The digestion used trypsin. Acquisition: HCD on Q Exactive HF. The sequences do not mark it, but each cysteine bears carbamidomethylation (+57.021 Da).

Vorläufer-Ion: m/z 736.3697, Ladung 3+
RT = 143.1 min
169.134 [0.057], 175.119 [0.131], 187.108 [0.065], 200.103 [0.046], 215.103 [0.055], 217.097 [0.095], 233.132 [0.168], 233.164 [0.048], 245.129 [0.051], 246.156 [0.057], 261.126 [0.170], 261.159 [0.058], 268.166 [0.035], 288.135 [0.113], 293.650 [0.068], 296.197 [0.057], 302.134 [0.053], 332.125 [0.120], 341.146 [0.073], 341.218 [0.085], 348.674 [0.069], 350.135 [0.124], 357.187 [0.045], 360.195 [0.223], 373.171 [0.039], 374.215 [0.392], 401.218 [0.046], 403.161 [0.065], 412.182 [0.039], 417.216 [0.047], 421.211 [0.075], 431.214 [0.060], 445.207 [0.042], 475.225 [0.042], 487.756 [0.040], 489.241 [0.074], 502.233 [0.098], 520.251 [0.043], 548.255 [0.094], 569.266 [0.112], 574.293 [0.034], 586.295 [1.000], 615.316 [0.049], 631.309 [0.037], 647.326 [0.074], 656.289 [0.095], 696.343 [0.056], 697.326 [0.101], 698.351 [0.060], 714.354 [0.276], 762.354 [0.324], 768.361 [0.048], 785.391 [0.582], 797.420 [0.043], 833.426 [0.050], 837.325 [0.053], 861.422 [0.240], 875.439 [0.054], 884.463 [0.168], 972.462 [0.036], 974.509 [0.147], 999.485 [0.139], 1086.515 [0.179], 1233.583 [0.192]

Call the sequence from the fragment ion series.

The 3+ precursor at m/z 736.3697 corresponds to a neutral mass of 2206.087 Da.

We read the y series from the C-terminus, starting from water plus a proton (19.018):
y1 175.119: +156.101 = R
y2 246.156: +71.037 = A
y3 374.215: +128.059 = Q
y4 489.241: +115.026 = D
y5 586.295: +97.054 = P
y6 714.354: +128.059 = Q
y7 785.391: +71.037 = A
y8 884.463: +99.072 = V
y9 999.485: +115.022 = D
y10 1086.515: +87.030 = S
y11 1233.583: +147.068 = F
Interval from the last y ion to the full peptide (MH+): 973.51 = a gap of unknown composition

b ladder from the N-terminus, baseline proton = 1.007:
b2 261.126: +260.119 = a gap that may be L/I + M(+15.99), or P + Y (this step gives no order)
b3 360.195: +99.069 = V
b4 417.216: +57.021 = G
b5 548.255: +131.039 = M
b6 647.326: +99.071 = V
b7 762.354: +115.028 = D
b8 861.422: +99.068 = V
b9 974.509: +113.087 = L/I

What the steps support is [260.119 Da]VGMVDVLFSDVAQPDQAR; they leave the rest open. L stands for leucine or isoleucine, which have the same mass.

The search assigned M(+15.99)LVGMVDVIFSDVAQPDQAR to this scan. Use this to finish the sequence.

The gap of 260.119 is M(+15.99)L, calculated 260.119.
Calculated mass 2206.076 Da; observed 2206.087 Da.

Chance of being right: 99%
Peak assignments:
- y(5), 586.30
- y(7), 785.39
- y(3), 374.22
- b(7), 762.35
- y(6), 714.35
- b(8), 861.42
- b(3), 360.20
- y(11), 1233.58
- y(10), 1086.52
- b(2), 261.13
- y(8), 884.46
- a(2), 233.13
- b(9), 974.51
- y(9), 999.49
- y(1), 175.12
- int(FSD), 350.14
- int(FSD-H2O), 332.13
- int(VGM), 288.14
- y(5)-NH3, 569.27
- y(6)-NH3, 697.33
- b(5), 548.26
- b(6), 647.33
- y(4), 489.24
- int(QPD), 341.15
- y(6)-H2O^2+, 348.67
- y(5)^2+, 293.65
- int(VD-CO), 187.11
- b(7)-CH4SO, 698.35
- int(IF), 261.16
- y(2), 246.16
- b(3)-CH4SO, 296.20
- y(6)-H2O, 696.34
- int(VD), 215.10
- int(SDV), 302.13
- a(8), 833.43
- y(7)-NH3, 768.36
- int(IF-CO), 233.16
- b(4), 417.22
- int(AQ), 200.10
- y(3)-NH3, 357.19
- b(8)-CH4SO, 797.42
- int(AQPD), 412.18
- int(SDVA), 373.17